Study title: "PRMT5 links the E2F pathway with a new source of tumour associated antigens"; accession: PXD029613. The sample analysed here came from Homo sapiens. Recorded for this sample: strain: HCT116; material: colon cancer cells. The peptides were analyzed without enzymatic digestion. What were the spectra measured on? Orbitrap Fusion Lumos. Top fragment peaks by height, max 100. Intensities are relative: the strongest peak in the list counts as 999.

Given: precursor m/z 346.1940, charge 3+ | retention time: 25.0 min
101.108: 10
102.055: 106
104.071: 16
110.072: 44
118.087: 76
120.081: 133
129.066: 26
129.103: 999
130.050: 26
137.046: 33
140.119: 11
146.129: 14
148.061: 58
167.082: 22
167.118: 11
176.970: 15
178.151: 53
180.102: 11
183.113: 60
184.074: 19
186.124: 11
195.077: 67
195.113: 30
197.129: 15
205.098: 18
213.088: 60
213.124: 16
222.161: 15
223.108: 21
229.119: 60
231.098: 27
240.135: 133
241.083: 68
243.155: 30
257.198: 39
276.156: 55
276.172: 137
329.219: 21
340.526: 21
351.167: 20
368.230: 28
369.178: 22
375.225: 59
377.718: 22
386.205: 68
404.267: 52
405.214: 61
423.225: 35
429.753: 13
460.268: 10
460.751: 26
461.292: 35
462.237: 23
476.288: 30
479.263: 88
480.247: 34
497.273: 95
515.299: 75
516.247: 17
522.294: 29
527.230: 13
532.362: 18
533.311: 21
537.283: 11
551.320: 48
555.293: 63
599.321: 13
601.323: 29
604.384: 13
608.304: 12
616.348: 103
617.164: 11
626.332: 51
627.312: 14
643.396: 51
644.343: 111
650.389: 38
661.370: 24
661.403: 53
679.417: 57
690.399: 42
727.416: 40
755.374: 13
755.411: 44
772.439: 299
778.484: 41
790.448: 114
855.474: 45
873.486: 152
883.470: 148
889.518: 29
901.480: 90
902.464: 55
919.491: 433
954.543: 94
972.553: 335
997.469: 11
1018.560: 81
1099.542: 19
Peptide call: EEKKFKEV (prob. 0.99)
PTMs: none
Chemical formula: C47H77N11O15
Theoretical neutral mass: 1035.5601 Da
Precursor mass error: +0.1 ppm
Intensity explained: 33%
Backbone bonds with an ion: 6 of 7
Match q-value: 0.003
Source protein: DnaJ homolog subfamily C member 7 (DNAJC7, Q99615)
Position in protein: 424-431
Order not fixed by the main ion series: none
Peak labels: 101.11 [imm K]; 102.06 [a1]; 118.09 [y1]; 120.08 [imm F]; 229.12 [y2-H2O]; 231.10 [a2]; 241.08 [b2-H2O]; 369.18 [b3-H2O]; 375.23 [y3]; 404.27 [int. KKF]; 405.21 [int. FKE]; 497.27 [b4-H2O]; 522.29 [y4]; 532.36 [int. KKFK]; 533.31 [int. EKKF]; 644.34 [b5-H2O]; 650.39 [y5]; 772.44 [b6-H2O]; 778.48 [y6]; 790.45 [b6]; 889.52 [y7-H2O]; 901.48 [b7-H2O]; 902.46 [b7-NH3]; 919.49 [b7]